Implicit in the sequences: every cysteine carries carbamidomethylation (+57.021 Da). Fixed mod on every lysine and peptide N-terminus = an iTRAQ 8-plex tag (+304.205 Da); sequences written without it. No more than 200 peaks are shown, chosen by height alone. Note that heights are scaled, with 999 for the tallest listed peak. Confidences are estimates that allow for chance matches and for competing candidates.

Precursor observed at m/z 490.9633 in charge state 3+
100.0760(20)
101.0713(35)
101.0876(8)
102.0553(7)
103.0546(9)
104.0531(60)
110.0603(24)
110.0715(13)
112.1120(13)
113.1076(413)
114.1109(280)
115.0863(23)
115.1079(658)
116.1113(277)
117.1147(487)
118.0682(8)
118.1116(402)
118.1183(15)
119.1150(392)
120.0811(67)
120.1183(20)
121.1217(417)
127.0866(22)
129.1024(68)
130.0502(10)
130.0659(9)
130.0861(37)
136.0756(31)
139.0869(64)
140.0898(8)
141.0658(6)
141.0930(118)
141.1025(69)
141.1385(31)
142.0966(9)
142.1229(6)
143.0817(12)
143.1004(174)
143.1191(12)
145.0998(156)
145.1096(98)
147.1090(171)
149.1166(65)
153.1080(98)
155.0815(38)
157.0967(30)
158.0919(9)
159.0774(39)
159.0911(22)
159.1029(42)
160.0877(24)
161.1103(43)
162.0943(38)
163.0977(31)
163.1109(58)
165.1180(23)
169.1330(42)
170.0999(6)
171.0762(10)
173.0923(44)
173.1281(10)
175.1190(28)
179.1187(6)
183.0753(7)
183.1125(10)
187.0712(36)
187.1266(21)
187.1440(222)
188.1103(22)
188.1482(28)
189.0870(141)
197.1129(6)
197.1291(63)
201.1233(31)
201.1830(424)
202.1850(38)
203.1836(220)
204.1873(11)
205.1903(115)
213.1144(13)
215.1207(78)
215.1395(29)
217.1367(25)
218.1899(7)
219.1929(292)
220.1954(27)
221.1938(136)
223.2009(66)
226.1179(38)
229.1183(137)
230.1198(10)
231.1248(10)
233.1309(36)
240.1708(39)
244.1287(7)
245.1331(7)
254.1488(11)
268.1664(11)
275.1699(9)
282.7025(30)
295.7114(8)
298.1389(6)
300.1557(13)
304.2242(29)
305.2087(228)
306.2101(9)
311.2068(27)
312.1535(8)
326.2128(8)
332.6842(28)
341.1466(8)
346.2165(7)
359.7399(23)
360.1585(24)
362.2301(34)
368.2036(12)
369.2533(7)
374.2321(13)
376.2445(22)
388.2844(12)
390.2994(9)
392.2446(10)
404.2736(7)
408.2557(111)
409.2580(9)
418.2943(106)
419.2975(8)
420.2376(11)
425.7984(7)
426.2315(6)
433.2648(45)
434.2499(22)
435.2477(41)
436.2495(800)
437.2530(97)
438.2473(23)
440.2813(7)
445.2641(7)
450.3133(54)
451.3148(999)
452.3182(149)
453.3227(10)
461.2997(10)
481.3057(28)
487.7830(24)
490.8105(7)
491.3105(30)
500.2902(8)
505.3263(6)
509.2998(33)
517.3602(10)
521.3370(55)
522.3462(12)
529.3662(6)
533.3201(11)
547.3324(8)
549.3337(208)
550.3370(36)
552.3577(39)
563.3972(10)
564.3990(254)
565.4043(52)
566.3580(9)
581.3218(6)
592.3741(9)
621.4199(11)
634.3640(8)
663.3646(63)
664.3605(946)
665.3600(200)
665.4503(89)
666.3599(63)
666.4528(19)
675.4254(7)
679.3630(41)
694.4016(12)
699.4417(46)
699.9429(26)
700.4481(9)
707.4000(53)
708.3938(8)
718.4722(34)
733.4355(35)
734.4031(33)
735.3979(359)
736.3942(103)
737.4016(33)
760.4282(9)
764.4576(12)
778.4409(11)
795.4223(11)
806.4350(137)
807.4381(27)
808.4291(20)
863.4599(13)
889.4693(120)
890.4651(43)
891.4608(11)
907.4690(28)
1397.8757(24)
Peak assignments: 451.31 is y1 +K, 564.40 is y2 +L, 282.70 is y2 2+, 665.45 is y3 +T, 436.25 is b1 +M, 549.33 is b2 +I, 664.36 is b3 +D, 735.40 is b4 +A, 806.44 is b5 +A, 718.47 is y4-H2O, 359.74 is y4-H2O 2+, 889.47 is b6-H2O, 408.26 is a1, 521.34 is a2, 707.40 is a4, 778.44 is a5, 115.09 is int AA-CO, 143.08 is int AA, 155.08 is int AT-H2O, 159.08 is int DA-CO, 173.09 is int AT, 187.07 is int DA, 187.14 is int TL-CO, 197.13 is int TL-H2O, 201.12 is int ID-CO, 215.14 is int TL, 226.12 is int AAT-H2O, 229.12 is int ID, 244.13 is int AAT, 300.16 is int IDA, 104.05 is imm. M, 305.21 is intact tag, 113.11 is tag reporter, 114.11 is tag reporter, 115.11 is tag reporter, 116.11 is tag reporter, 117.11 is tag reporter, 118.11 is tag reporter, 118.12 is tag reporter, 119.12 is tag reporter, 120.12 is tag reporter, 121.12 is tag reporter, 188.15 is int TL-CO 13C, 230.12 is int ID 13C, 306.21 is intact tag 13C, 409.26 is a1 13C, 437.25 is b1 13C, 452.32 is y1 13C, 453.32 is y1 13C2, 550.34 is b2 13C, 565.40 is y2 13C, 665.36 is b3 13C, 666.36 is b3 13C2, 666.45 is y3 13C, 807.44 is b5 13C, 890.47 is b6-H2O 13C, 891.46 is b6-H2O 13C2
Shortlist:
1. MIDAATLK	99%
PTMs: only the fixed ones
Calculated mass: 1469.8737 Da
Explained intensity: 65%
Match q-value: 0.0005

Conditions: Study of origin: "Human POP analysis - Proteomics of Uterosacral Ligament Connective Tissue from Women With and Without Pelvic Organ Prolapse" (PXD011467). The sample under study is from Homo sapiens. Conditions of this sample: material: uterosacral ligament connective tissue. Digestion was done with trypsin. Recorded on Q Exactive.